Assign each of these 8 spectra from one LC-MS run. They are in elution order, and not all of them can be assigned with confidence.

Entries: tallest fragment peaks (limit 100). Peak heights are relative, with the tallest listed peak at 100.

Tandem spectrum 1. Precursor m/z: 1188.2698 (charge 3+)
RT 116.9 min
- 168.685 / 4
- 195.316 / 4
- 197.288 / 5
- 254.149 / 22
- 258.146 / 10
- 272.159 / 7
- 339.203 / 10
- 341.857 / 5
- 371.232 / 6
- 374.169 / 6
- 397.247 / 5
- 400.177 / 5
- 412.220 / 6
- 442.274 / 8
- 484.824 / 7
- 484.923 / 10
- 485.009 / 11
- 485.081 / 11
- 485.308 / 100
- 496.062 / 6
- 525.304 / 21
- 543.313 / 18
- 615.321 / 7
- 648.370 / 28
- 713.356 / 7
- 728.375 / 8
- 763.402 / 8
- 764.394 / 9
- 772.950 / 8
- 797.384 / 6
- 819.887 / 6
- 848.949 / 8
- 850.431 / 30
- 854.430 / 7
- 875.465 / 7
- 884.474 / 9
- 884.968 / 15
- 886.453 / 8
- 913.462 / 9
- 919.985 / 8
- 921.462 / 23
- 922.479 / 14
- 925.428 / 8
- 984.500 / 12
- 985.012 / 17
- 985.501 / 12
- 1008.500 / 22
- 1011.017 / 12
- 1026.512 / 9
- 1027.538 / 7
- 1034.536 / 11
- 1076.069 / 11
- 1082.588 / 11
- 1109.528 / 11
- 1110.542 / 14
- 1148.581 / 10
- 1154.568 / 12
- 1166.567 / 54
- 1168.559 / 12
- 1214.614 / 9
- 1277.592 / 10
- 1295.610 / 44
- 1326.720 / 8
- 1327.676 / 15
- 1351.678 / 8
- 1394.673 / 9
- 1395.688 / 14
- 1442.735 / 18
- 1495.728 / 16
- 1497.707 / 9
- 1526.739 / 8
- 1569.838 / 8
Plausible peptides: {"GTLVATPDAKQPFEIQAAEVTVEGTSASDYPLQK isolated at M+1": "high"}
Calculated monoisotopic mass: 3560.7886 Da
Observed mass: 3561.788 Da (M+1 peak)
What each peak is: y4 = 485.31; y5 = 648.37; y6 = 763.40; y7 = 850.43; y8 = 921.46; y9 = 1008.50; y10 = 1109.53; y11 = 1166.57; y12 = 1295.61; y13 = 1394.67; y14 = 1495.73; b3 = 272.16; b4 = 371.23; b5 = 442.27; b6 = 543.31; b11 = 1082.59; b13 = 1326.72; b14++ = 728.38; b16++ = 848.95; b17++ = 884.47; b18++ = 919.99; b19++ = 984.50; y2-NH3 = 258.15; y11-H2O = 1148.58; y12-H2O = 1277.59; y26-NH3++ = 1395.69; b3-H2O = 254.15; b6-H2O = 525.30; b17-H2O++ = 875.47; b21-NH3++ = 1076.07; int(PLQ) = 339.20; int(PFE) = 374.17; int(PDAK) = 412.22

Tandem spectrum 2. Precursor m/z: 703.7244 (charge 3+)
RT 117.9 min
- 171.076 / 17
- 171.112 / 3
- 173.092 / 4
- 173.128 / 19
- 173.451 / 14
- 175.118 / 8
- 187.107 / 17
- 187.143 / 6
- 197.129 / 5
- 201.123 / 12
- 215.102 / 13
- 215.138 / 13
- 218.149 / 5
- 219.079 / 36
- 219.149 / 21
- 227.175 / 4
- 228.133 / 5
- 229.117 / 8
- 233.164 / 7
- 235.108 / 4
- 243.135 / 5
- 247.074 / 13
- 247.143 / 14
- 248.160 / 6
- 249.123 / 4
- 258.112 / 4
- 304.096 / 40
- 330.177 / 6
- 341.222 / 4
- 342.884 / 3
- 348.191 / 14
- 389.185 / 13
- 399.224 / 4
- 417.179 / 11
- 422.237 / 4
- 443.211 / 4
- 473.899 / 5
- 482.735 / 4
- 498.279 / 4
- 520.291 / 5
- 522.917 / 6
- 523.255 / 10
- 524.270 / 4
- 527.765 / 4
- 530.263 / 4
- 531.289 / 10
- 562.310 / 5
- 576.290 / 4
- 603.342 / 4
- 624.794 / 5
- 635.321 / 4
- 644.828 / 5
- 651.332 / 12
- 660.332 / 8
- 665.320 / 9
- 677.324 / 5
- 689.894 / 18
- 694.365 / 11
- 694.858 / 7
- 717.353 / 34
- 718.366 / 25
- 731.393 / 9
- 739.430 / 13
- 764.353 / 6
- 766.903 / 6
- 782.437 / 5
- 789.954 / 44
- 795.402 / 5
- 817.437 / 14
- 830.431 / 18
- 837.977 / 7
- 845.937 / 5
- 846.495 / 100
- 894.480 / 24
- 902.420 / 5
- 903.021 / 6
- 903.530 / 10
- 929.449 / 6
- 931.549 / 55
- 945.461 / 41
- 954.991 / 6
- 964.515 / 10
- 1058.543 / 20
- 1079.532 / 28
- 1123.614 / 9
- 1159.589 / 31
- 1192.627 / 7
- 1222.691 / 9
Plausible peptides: {"DMGILTVGVVTKPFRFEAK isolated at M+1": "high"}
Calculated monoisotopic mass: 2107.1500 Da
Observed mass: 2108.151 Da (M+1 peak)
What each peak is: y2 = 218.15; y7 = 894.48; y9 = 1123.61; y9++ = 562.31; y10 = 1222.69; y12++ = 689.89; y13++ = 739.43; y14++ = 789.95; y15++ = 846.50; y17++ = 931.55; b2 = 247.07; b3 = 304.10; b4 = 417.18; b5 = 530.26; y2-NH3 = 201.12; y10-NH3++ = 603.34; y15-NH3++ = 837.98; a2 = 219.08; a4 = 389.19

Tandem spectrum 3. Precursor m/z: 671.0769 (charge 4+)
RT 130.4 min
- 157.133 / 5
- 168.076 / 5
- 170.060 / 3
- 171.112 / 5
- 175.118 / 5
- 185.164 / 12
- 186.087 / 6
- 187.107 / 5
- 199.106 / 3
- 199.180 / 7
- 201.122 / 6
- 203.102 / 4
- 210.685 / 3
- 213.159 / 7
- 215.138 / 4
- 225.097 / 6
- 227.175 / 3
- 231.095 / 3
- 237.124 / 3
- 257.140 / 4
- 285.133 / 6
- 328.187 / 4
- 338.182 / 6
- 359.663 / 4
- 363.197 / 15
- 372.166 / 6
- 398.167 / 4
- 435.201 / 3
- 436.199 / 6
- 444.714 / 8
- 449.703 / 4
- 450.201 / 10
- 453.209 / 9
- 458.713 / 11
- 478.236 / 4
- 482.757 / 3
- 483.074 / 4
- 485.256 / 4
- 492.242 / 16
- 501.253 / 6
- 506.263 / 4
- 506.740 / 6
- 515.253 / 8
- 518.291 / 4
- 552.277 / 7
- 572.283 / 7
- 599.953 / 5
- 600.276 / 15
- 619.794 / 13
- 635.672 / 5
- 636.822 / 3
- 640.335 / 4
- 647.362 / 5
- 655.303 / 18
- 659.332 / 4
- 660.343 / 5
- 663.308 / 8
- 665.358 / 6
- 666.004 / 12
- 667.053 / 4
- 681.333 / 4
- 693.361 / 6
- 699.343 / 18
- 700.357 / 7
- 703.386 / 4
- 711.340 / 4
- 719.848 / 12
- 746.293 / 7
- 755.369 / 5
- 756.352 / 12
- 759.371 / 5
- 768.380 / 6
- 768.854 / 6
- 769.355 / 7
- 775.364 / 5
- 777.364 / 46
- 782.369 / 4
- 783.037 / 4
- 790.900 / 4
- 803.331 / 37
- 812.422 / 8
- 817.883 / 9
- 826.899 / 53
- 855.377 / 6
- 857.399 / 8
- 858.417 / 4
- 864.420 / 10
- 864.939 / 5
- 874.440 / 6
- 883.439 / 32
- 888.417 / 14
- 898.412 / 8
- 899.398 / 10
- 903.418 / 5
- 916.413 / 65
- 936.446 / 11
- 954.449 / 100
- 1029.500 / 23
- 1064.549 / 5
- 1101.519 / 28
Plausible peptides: {"MTHNNFGLLVDLSHFPTTYETSR isolated at M+1": "fairly high", "MTHN[Deamidated]NFGLLVDLSHFPTTYETSR": "very low", "MTHNN[Deamidated]FGLLVDLSHFPTTYETSR": "very low"}
Calculated monoisotopic mass: 2679.2751 Da
Observed mass: 2680.278 Da (M+1 peak)
What each peak is (top candidate): y1 = 175.12; y3 = 363.20; y4 = 492.24; y5 = 655.30; y6 = 756.35; y7 = 857.40; y8 = 954.45; y9 = 1101.52; y10++ = 619.79; y11++ = 663.31; y12++ = 719.85; y13++ = 777.36; y14++ = 826.90; y15++ = 883.44; y8-H2O = 936.45; y12-NH3++ = 711.34; y13-NH3++ = 768.85; y15-H2O++ = 874.44; int(GL) = 171.11; int(LV-CO) = 185.16; int(PT) = 199.11; int(LL-CO) = 199.18; int(LS) = 201.12; int(TT) = 203.10; int(LV) = 213.16; int(SH) = 225.10; int(LL) = 227.18; int(HF-CO) = 257.14; int(HF) = 285.13; int(LVD) = 328.19; int(LSH) = 338.18; int(SHF) = 372.17; int(DLSH) = 453.21; y13-NH3++ M+1 = 769.36

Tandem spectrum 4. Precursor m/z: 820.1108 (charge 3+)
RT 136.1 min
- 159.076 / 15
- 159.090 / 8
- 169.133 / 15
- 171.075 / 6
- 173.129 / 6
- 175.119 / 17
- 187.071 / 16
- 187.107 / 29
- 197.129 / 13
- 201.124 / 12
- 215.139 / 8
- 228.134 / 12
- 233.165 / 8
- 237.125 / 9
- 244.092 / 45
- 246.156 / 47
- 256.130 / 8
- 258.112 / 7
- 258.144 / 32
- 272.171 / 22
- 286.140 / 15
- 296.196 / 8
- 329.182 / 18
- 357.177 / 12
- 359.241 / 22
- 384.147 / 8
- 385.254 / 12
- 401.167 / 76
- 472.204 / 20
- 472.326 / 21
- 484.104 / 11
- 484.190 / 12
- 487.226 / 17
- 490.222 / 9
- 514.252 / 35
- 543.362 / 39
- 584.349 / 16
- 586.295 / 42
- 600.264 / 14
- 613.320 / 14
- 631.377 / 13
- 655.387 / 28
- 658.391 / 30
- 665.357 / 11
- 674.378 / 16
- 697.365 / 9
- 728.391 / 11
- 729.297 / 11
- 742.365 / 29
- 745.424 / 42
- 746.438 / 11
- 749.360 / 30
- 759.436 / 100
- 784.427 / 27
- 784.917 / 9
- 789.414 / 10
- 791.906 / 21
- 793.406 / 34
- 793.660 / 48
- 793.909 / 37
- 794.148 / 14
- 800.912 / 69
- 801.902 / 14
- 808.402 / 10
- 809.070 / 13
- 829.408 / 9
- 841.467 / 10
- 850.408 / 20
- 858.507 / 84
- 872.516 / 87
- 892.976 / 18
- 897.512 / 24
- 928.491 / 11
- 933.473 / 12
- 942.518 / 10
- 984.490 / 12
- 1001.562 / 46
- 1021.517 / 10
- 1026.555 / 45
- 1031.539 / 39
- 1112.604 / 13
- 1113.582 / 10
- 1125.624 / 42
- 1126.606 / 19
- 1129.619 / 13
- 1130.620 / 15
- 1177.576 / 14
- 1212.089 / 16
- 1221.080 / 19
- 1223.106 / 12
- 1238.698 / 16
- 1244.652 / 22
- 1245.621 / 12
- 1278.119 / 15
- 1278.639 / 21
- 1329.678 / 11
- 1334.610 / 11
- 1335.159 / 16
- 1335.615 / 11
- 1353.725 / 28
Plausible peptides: {"IAK[Carboxymethyl]FINLPGTTDQELTDALIAR": "medium"}
Observed mass: 2457.311 Da
What each peak is: y1 = 175.12; y2 = 246.16; y3 = 359.24; y4 = 472.33; y5 = 543.36; y6 = 658.39; y7 = 759.44; y8 = 872.52; y9 = 1001.56; y10 = 1129.62; y11 = 1244.65; y15++ = 800.91; b5 = 631.38; b6 = 745.42; b7 = 858.51; b12++ = 665.36; b14++ = 793.91; y10-NH3 = 1112.60; y15-H2O++ = 791.91; b6-NH3 = 728.39; int(PGT) = 256.13; int(PGTT) = 357.18; int(PGTTD) = 472.20; int(PGTTDQ) = 600.26; y10 M+1 = 1130.62

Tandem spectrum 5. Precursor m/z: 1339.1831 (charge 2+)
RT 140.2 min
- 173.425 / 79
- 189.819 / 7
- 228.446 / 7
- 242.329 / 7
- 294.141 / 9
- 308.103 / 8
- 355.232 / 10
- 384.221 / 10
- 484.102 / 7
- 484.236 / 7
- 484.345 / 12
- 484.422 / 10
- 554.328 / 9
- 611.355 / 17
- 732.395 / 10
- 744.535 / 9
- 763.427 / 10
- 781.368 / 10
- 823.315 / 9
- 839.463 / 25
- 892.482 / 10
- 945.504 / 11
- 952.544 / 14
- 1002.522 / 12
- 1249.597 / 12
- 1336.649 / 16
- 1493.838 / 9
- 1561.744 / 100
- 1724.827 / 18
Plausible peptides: {"VALAQAGIDLYPGASGNADEAVDAFLK isolated at M+1": "fairly high"}
Calculated monoisotopic mass: 2675.3443 Da
Observed mass: 2676.352 Da (M+1 peak)
What each peak is: y7 = 763.43; y8 = 892.48; y12 = 1249.60; y13 = 1336.65; y16 = 1561.74; y16++ = 781.37; y17 = 1724.83; b4 = 355.23; b6 = 554.33; b7 = 611.36; b9 = 839.46; b10 = 952.54; int(ALAQ) = 384.22

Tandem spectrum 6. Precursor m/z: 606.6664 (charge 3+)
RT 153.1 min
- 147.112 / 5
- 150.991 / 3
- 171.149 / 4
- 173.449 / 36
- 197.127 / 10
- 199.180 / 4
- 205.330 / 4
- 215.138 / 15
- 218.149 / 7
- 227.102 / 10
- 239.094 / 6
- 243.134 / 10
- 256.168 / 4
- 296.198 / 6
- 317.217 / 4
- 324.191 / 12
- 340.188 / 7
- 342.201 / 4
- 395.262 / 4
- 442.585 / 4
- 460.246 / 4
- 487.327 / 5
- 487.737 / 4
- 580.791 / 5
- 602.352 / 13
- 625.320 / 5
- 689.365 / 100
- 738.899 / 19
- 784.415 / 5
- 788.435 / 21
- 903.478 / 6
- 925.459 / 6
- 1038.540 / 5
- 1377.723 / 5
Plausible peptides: {"ELVVPEIIDSVDGLVAK and a sodium ion in place of a proton (+21.982 Da), position not fixed by the fragments": "fairly high"}
Observed mass: 1816.977 Da
What each peak is: y1 = 147.11; y2 = 218.15; y3 = 317.22; y5 = 487.33; y6 = 602.35; y9 = 925.46; y10 = 1038.54; y13 = 1377.72; y13++ = 689.37; y14++ = 738.90; y15++ = 788.44; b2 = 243.13; b3 = 342.20; b3-H2O = 324.19; a2 = 215.14; int(VP) = 197.13; int(PE) = 227.10; int(VVP) = 296.20; int(PEI) = 340.19

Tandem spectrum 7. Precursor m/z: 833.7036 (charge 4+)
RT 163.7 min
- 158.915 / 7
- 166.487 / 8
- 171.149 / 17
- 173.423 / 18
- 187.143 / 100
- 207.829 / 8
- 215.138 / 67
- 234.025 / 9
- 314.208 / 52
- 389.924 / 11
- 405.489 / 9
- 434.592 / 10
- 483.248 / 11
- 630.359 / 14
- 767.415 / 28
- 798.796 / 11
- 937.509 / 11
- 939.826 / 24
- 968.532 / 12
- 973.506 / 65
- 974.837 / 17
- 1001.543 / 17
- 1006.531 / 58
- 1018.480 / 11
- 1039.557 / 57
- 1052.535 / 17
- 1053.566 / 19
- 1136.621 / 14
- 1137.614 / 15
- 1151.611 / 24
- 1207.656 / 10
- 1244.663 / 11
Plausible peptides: {"TIVVTSDETLEALREPALQIVDAVHNVLER isolated at M+1": "fairly high"}
Calculated monoisotopic mass: 3329.7831 Da
Observed mass: 3330.785 Da (M+1 peak)
What each peak is: y5 = 630.36; y6 = 767.42; y8 = 937.51; y9 = 1052.54; y10 = 1151.61; y20++ = 1136.62; y25+++ = 939.83; y26+++ = 973.51; y27+++ = 1006.53; y28+++ = 1039.56; b2 = 215.14; b3 = 314.21; a2 = 187.14

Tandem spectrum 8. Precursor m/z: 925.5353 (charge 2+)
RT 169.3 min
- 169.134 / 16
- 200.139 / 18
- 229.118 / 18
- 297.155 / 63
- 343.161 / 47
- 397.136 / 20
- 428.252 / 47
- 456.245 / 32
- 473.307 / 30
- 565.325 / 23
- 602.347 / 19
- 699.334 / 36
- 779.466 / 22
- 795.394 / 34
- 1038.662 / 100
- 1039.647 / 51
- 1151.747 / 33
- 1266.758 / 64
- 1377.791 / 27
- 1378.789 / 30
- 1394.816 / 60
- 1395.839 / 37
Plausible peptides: {"IS[Formyl]NIQDLLPLLEQVVK": "low", "[Formyl]-ISNIQDLLPLLEQVVK": "low"}
Observed mass: 1849.056 Da
What each peak is (top candidate): y4 = 473.31; y5 = 602.35; y9 = 1038.66; y10 = 1151.75; y11 = 1266.76; y12 = 1394.82; b2 = 229.12; b3 = 343.16; b4 = 456.25; b6 = 699.33; y12-NH3 = 1377.79; b7-NH3 = 795.39; a4 = 428.25; y12-NH3 M+1 = 1378.79

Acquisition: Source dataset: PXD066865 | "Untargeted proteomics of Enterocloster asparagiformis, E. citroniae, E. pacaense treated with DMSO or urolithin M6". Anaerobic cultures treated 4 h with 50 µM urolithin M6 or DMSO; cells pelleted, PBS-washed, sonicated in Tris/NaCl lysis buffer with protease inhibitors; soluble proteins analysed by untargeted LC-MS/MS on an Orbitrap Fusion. Digestion was done with trypsin. For these measurements the instrument was Orbitrap Fusion.